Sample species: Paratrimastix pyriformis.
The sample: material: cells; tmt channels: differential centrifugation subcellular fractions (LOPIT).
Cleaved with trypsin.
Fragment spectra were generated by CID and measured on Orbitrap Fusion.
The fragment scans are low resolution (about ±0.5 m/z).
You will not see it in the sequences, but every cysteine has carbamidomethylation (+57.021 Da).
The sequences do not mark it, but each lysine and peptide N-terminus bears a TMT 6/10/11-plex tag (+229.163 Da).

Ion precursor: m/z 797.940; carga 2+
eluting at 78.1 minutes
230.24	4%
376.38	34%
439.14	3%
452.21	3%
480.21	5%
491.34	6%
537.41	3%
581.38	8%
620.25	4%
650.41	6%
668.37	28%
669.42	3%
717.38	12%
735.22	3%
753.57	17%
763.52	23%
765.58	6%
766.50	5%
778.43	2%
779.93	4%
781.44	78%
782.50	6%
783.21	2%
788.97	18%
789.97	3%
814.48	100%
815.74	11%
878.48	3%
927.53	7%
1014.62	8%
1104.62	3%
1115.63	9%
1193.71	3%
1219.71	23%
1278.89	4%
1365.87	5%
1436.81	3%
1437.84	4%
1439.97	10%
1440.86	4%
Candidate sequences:
1. SYTSLPPEDK, 0.99
Formula: C66[13C]8H117N13[15N]2O23 | Theoretical neutral mass: 1593.8656 Da | Cleavages seen: 8 of 9 | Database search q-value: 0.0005 | Organism: Paratrimastix pyriformis | Neutral mass: 1593.865 Da | Order taken from the database: S1-Y2
Peak assignments: 376.38 y1 | 452.21 a2 | 480.21 b2 | 491.34 y2 | 581.38 b3 | 620.25 y3 | 650.41 b4-H2O | 668.37 b4 | 669.42 b4 13C | 717.38 y4 | 763.52 b5-H2O | 781.44 b5 | 782.50 b5 13C | 788.97 p-H2O²⁺ | 814.48 y5 | 878.48 b6 | 927.53 y6 | 1014.62 y7 | 1104.62 b8 | 1115.63 y8 | 1219.71 b9